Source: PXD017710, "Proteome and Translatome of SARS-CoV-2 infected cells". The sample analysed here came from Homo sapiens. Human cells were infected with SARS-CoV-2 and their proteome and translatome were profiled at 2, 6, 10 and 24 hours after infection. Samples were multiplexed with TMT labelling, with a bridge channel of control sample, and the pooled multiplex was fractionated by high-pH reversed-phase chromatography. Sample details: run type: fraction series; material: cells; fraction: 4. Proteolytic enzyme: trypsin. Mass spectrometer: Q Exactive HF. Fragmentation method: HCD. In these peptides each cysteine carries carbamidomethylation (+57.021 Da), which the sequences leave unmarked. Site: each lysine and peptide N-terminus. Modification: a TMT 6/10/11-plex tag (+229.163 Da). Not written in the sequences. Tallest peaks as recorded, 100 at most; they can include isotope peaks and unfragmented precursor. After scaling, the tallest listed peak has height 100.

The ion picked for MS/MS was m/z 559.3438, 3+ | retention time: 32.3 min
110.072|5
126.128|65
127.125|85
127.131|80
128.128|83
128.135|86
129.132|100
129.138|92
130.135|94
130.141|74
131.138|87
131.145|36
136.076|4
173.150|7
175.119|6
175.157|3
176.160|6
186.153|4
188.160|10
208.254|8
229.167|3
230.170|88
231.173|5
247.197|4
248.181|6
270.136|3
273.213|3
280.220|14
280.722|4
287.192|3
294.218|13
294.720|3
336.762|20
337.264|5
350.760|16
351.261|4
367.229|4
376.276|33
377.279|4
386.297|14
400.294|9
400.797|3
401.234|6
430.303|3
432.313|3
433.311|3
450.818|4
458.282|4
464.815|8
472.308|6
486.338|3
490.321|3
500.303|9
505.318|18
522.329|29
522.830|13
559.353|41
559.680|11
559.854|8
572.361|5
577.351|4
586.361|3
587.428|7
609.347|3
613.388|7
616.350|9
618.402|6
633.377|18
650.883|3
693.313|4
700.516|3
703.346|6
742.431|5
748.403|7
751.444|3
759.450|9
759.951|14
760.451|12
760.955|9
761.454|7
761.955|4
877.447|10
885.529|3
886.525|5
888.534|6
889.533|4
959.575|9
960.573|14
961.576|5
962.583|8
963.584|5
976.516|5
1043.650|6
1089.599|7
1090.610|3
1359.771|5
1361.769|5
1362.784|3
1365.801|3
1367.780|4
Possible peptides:
#1 KLVEDQEK, 99%
Mods: only the fixed ones; Bond coverage: 7 of 7; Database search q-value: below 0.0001; Protein's organism: Homo sapiens; Order not shown by the fragments: none
Annotated peaks:
126.128,reporter ion
127.125,reporter ion
127.131,reporter ion
128.128,reporter ion
128.135,reporter ion
129.132,reporter ion
129.138,reporter ion
130.135,reporter ion
130.141,reporter ion
131.138,reporter ion
131.145,reporter ion
230.170,tag ion
231.173,tag ion 13C
294.218,b1++
294.720,b1++ 13C
350.760,b2++
351.261,b2++ 13C
376.276,y1+
377.279,y1+ 13C
400.294,b3++
400.797,b3++ 13C
464.815,b4++
505.318,y2+
522.329,b5++
522.830,b5++ 13C
577.351,b6-H2O++
586.361,b6++
587.428,b1+
616.350,y3-NH3+
633.377,y3+
650.883,b7++
700.516,b2+
748.403,y4+
877.447,y5+
976.516,y6+
1043.650,b5+
1089.599,y7+
1090.610,y7+ 13C